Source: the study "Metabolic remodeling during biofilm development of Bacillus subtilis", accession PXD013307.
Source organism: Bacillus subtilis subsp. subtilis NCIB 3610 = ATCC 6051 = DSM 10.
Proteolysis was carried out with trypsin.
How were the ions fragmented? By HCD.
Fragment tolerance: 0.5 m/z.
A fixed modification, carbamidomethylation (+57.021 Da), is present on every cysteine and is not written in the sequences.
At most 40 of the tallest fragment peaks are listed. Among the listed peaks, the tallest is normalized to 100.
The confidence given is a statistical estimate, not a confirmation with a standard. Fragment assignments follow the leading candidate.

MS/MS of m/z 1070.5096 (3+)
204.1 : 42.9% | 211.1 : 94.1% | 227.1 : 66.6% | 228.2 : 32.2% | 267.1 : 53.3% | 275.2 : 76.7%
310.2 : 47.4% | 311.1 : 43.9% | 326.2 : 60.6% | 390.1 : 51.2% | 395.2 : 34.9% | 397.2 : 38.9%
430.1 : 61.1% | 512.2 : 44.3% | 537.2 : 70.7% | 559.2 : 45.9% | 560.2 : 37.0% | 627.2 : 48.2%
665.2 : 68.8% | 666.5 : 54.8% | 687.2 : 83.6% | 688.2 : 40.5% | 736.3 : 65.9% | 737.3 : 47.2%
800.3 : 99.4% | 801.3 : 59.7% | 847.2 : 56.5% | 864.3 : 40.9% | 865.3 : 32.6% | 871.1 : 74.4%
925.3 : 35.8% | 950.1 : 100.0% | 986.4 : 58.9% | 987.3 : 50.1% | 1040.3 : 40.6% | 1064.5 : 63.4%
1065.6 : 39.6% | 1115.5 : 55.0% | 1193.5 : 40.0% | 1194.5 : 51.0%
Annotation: 204.1 (y2 +GK), 275.2 (y3 +A), 390.1 (y4 +D), 537.2 (y5 +F), 665.2 (y6 +Q), 736.3 (y7 +A), 864.3 (y8 +Q), 1064.5 (y10 +TV), 1193.5 (y11 +E), 430.1 (b3 +YEH), 559.2 (b4 +E), 687.2 (b5 +Q), 800.3 (b6 +I), 986.4 (b7 +W), 871.1 (b14(2+)), 688.2 (b5 isotope), 801.3 (b6 isotope), 1065.6 (y10 isotope)
Putative peptide: YEHEQIWKPEVADDLYETVQAQFDAGK
ID confidence: 99%
Formula: C145H209N35O48 | Precursor mass error: +2.5 ppm | Matched intensity: 49% | Bond coverage: 15 of 26 | Protein match: Putative teichuronic acid biosynthesis glycosyltransferase TuaC (tuaC, O32272) | Residues: 346-372 | Measured neutral mass: 3208.507 Da | Stretches of unproven order: Y1-H3, K8-D14, L15-Y16, T18-V19, G26-K27